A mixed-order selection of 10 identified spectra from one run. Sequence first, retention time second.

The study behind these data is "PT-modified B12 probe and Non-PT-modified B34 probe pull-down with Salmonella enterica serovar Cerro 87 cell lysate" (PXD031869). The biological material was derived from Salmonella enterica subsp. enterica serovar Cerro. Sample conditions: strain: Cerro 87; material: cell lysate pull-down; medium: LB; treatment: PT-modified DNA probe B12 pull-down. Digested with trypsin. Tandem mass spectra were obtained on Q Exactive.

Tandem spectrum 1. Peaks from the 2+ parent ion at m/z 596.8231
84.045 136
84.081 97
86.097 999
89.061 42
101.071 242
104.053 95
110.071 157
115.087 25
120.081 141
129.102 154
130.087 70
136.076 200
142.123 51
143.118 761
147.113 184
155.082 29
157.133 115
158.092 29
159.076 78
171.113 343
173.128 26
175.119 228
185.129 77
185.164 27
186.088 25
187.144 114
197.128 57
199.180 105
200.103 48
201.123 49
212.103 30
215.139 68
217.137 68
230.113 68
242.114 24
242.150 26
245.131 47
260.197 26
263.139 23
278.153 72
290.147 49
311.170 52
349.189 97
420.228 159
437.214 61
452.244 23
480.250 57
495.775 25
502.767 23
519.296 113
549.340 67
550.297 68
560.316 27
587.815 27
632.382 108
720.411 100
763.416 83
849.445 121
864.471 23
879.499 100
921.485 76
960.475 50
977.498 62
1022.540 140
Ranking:
1. AVTGTMLVAAMK (confidence 0.99)
Peak labels: imm L/I (86.10); a2+ (143.12); b2+ (171.11); y1+ (147.11); y4+ (420.23); y1-H2O+ (129.10); y10+ (1022.54); y5+ (519.30); y6+ (632.38); imm K-NH3 (84.08); y3+ (349.19); imm M (104.05); y7+ (763.42); int(TG) (159.08); y9+ (921.49); y2+ (278.15); y1-NH3+ (130.09); int(ML-CO) (217.14); b4-H2O+ (311.17); int(VT) (201.12); int(ML) (245.13); precursor-H2O++ (587.82); int(VAA) (242.15); int(VT-CO) (173.13); y8+ (864.47); y10-H2O++ (502.77); y9-H2O++ (452.24)
Retention time: 33.1 min

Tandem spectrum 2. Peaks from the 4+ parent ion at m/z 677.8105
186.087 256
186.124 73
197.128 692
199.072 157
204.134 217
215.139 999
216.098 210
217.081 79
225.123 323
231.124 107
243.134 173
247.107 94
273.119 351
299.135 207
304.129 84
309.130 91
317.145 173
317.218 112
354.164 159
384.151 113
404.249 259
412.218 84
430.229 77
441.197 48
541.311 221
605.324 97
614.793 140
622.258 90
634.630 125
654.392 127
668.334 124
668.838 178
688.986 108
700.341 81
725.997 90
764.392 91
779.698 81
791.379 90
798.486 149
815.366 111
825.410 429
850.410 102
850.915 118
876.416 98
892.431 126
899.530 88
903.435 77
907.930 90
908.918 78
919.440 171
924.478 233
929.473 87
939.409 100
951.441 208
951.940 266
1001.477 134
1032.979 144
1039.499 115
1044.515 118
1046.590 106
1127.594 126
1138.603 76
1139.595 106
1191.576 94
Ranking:
1. ELESGQYSDGDKHAFDQM(+15.99)LHSLGK (confidence 0.99)
Peak labels: a2+ (215.14); int(SGQ) (273.12); b2-H2O+ (225.12); y17++ isotope (951.94); y4+ (404.25); y5+ (541.31); y2+ (204.13); y17++ (951.44); b2+ (243.13); y17-CH4SO++ (919.44); b3-H2O+ (354.16); y18++ (1032.98); y6+ (654.39); y17+++ (634.63); y9+ (1044.52); y15++ isotope (850.92); y3+ (317.22); y18+++ (688.99); y15++ (850.41); y10+ (1191.58); y13++ (764.39); y16++ (907.93); y21+++ (779.70); y12++ (700.34); y2-H2O+ (186.12); b4-H2O+ (441.20)
Retention time: 24.8 min

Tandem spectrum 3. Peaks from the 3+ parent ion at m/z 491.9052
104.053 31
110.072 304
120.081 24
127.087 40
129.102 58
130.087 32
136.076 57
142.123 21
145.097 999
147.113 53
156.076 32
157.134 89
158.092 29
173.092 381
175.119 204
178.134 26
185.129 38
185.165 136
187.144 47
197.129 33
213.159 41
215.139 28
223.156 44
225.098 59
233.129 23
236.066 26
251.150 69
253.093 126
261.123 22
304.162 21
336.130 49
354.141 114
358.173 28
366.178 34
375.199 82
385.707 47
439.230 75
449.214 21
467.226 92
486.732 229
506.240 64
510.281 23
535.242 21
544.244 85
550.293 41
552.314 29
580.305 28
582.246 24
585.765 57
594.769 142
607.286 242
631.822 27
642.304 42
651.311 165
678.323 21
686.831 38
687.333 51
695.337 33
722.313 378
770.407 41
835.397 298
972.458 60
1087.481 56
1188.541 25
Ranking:
1. TALTDHLDTMAER (confidence 0.99)
Peak labels: a2+ (145.10); b2+ (173.09); y6+ (722.31); imm H (110.07); y7+ (835.40); y5+ (607.29); y8++ (486.73); y1+ (175.12); y11++ (651.31); y10++ (594.77); int(DH) (253.09); int(TDH) (354.14); int(LTDH) (467.23); int(AL-CO) (157.13); y9++ (544.24); y3+ (375.20); int(HL) (251.15); y4+ (506.24); y8+ (972.46); int(DH-CO) (225.10); y9+ (1087.48); y12++ isotope (687.33); int(TDH-H2O) (336.13); int(LT-CO) (187.14); int(HL-CO) (223.16); y11-H2O++ (642.30); int(AL) (185.13); y12++ (686.83); int(DHL) (366.18); int(LT-H2O) (197.13); imm M (104.05); y1-NH3+ (158.09); int(LT) (215.14); y3-NH3+ (358.17); y10+ (1188.54); y2+ (304.16); y12-NH3++ (678.32); y9-H2O++ (535.24)
Retention time: 25.0 min

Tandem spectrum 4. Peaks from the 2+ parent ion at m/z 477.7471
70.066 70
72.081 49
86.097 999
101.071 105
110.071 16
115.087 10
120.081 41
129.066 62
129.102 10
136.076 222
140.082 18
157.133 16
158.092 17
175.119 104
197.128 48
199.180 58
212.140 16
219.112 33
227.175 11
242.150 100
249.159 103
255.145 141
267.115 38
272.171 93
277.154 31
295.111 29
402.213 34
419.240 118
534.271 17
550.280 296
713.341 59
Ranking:
1. GALYMFPR (confidence 0.99)
Peak labels: imm L/I (86.10); y4+ (550.28); imm Y (136.08); y2-NH3+ (255.15); y3+ (419.24); a2+ (101.07); y1+ (175.12); int(LY-CO) (249.16); b3+ (242.15); y2+ (272.17); imm P (70.07); b2+ (129.07); y5+ (713.34); imm F (120.08); int(YM-CO) (267.12); y3-NH3+ (402.21); int(LY) (277.15); int(YM) (295.11); y1-NH3+ (158.09)
Retention time: 33.5 min

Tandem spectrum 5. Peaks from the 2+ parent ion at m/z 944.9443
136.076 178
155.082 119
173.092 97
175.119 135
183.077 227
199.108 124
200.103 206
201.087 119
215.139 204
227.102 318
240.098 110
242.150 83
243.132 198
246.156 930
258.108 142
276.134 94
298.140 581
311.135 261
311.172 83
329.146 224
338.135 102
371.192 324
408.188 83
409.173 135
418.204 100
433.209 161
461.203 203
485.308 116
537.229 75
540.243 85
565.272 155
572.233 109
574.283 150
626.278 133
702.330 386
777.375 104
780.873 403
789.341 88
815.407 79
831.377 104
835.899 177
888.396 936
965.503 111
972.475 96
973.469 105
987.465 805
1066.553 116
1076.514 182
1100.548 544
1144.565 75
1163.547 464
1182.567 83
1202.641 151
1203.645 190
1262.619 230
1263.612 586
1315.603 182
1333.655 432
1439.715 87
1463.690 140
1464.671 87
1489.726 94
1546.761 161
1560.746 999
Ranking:
1. EAQPEAYIVGEHFGDAR (confidence 0.99)
Peak labels: y14+ (1560.75); y8+ (888.40); y2+ (246.16); y9+ (987.47); y11+ (1263.61); int(PEA) (298.14); y10+ (1100.55); y14++ (780.87); y6+ (702.33); int(PE) (227.10); b3-H2O+ (311.14); b2-H2O+ (183.08); b3+ (329.15); int(AQ) (200.10); int(PEAY) (461.20); imm Y (136.08); y15-H2O++ (835.90); y5+ (565.27); int(PEAYI) (574.28); y13+ (1463.69); y1+ (175.12); b4-NH3+ (409.17); b6+ (626.28); int(PE-CO) (199.11); b2+ (201.09); y7+ (831.38); y4+ (418.20); a2+ (173.09); b7+ (789.34); b4-H2O+ (408.19); b5-H2O+ (537.23)
Retention time: 31.1 min

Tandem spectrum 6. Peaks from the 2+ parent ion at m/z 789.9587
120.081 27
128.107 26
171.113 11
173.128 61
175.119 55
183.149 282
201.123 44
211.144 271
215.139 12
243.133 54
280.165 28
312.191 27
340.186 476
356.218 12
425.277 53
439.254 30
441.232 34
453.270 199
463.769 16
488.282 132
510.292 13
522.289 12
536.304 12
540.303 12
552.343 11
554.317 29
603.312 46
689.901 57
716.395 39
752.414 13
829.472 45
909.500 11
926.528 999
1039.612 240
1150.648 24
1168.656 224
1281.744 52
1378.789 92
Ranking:
1. VTPLELPLLDALER (confidence 0.99)
Peak labels: y8+ (926.53); int(PLE) (340.19); int(PL-CO) (183.15); int(PL) (211.14); y9+ (1039.61); y10+ (1168.66); int(PLEL) (453.27); y4+ (488.28); y12+ (1378.79); a2+ (173.13); y12++ (689.90); y1+ (175.12); int(LE) (243.13); y11+ (1281.74); y5+ (603.31); y7+ (829.47); b2+ (201.12); y6+ (716.40); int(TPLE) (441.23); int(PLLD) (439.25); b3-H2O+ (280.17); int(TPL) (312.19); y10-H2O+ (1150.65); y8++ (463.77); int(PLLDA) (510.29); b5-H2O+ (522.29); b5+ (540.30); int(LEL) (356.22); int(LE-CO) (215.14); y8-NH3+ (909.50)
Retention time: 58.8 min

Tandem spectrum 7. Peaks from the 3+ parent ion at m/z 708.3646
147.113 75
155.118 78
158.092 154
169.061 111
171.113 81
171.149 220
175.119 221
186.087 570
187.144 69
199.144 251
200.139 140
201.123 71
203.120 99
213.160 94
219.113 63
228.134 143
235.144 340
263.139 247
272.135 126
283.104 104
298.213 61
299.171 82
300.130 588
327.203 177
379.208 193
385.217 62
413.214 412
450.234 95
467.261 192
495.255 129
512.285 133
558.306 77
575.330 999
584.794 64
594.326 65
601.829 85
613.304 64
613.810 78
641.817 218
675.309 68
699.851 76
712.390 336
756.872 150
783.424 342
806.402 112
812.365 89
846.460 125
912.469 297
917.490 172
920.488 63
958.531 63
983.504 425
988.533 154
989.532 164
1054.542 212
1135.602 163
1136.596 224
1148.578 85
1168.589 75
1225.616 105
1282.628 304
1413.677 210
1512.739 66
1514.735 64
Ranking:
1. NANLVVVMGGNAAEAHPVGFR (confidence 0.99)
Peak labels: y5+ (575.33); b3+ (300.13); b2+ (186.09); y9+ (983.50); b4+ (413.21); y7+ (783.42); y6+ (712.39); y13+ (1282.63); y8+ (912.47); int(VV) (199.14); y1+ (175.12); int(VV-CO) (171.15); y13++ (641.82); y10+ (1054.54); y14+ (1413.68); y3+ (379.21); int(NLV) (327.20); a2+ (158.09); y15++ (756.87); int(NL) (228.13); int(NL-CO) (200.14); b5+ (512.29); b5-NH3+ (495.26); a3+ (272.14); y16++ (806.40); b2-NH3+ (169.06); y12+ (1225.62); b3-NH3+ (283.10); int(LV) (213.16); int(ANL) (299.17); y12++ isotope (613.81); y5-NH3+ (558.31); y11+ (1168.59); y15+ (1512.74); b6-NH3+ (594.33); y11++ (584.79); y12++ (613.30); a4+ (385.22); int(VVV) (298.21)
Retention time: 35.8 min

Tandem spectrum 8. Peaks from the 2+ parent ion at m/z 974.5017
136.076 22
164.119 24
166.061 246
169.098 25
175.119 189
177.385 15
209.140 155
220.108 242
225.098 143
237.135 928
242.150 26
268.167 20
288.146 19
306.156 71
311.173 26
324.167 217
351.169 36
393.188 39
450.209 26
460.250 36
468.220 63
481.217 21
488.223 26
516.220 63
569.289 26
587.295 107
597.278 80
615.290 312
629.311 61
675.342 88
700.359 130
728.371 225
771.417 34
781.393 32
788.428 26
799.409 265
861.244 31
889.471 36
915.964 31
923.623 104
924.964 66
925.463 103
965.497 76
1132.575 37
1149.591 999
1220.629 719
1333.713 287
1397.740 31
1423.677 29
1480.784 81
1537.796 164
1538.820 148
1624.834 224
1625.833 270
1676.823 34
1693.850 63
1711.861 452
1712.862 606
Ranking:
1. VHSSGFIAPYTLSQGLDR (confidence 0.99)
Peak labels: y10+ (1149.59); b2+ (237.14); y11+ (1220.63); y16+ isotope (1712.86); y16+ (1711.86); b6+ (615.29); y12+ (1333.71); y15+ isotope (1625.83); b8+ (799.41); b7+ (728.37); y15+ (1624.83); b3+ (324.17); y1+ (175.12); y14+ (1537.80); a2+ (209.14); int(HS) (225.10); a6+ (587.30); y17++ isotope (925.46); y6+ (675.34); y13+ (1480.78); b6-H2O+ (597.28); precursor-H2O++ (965.50); b3-H2O+ (306.16); y17++ (924.96); b5+ (468.22); y16-H2O+ (1693.85); b4-H2O+ (393.19); y8+ (889.47); y4+ (460.25); a8+ (771.42); b8-H2O+ (781.39); y17-H2O++ (915.96); y7+ (788.43); b5-H2O+ (450.21); int(AP) (169.10); imm Y (136.08)
Retention time: 35.6 min

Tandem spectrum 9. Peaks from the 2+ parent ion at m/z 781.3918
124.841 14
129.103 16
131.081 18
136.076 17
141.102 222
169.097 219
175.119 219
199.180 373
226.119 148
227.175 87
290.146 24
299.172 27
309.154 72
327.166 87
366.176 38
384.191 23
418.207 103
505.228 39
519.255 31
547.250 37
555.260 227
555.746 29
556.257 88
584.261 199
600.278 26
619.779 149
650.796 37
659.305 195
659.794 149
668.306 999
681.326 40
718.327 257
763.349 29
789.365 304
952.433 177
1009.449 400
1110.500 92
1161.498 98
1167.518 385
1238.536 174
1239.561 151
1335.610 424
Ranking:
1. LIPAGTGYAYHQDR (confidence 0.99)
Peak labels: y12++ (668.31); y12+ (1335.61); y8+ (1009.45); y10+ (1167.52); a2+ (199.18); y6+ (789.37); y5+ (718.33); y4+ (555.26); int(PA-CO) (141.10); int(PA) (169.10); y1+ (175.12); y10++ (584.26); y12-H2O++ (659.31); y7+ (952.43); y11++ (619.78); y12-NH3++ (659.79); int(PAG) (226.12); y3+ (418.21); y9+ (1110.50); b2+ (227.18); int(PAGT) (327.17); y8++ (505.23); int(PAGTGY) (547.25); y9++ (555.75); y2+ (290.15); imm Y (136.08)
Retention time: 20.9 min

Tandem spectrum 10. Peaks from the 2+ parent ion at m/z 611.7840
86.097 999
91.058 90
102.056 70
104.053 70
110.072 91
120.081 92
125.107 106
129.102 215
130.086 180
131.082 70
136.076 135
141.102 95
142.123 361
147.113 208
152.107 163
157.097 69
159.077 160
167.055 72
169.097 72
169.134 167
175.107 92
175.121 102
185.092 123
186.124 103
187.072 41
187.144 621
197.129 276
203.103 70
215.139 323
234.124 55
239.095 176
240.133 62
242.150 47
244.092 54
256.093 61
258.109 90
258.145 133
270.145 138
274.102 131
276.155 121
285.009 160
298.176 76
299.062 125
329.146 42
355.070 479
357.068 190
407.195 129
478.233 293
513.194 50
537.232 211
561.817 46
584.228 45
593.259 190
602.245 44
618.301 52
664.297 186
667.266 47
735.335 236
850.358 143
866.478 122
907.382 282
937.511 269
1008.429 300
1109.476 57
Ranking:
1. LTTGDAADAMEK (confidence 0.99)
Peak labels: imm L/I (86.10); a2+ (187.14); b2+ (215.14); y10+ (1008.43); y4+ (478.23); y9+ (907.38); b2-H2O+ (197.13); y7+ (735.34); y1-H2O+ (129.10); y1+ (147.11); y5+ (593.26); y6+ (664.30); y1-NH3+ (130.09); int(TG) (159.08); y8+ (850.36); y2-H2O+ (258.15); int(TGD) (274.10); y3+ (407.20); int(TT-H2O) (185.09); y2+ (276.16); int(TT-CO) (175.11); int(DAA) (258.11); b3-H2O+ (298.18); int(TT) (203.10); imm M (104.05); imm E (102.06); int(TG-CO) (131.08); int(TGD-H2O) (256.09); y11+ (1109.48); int(GDA) (244.09); int(AADA) (329.15); int(DA) (187.07)
Retention time: 19.5 min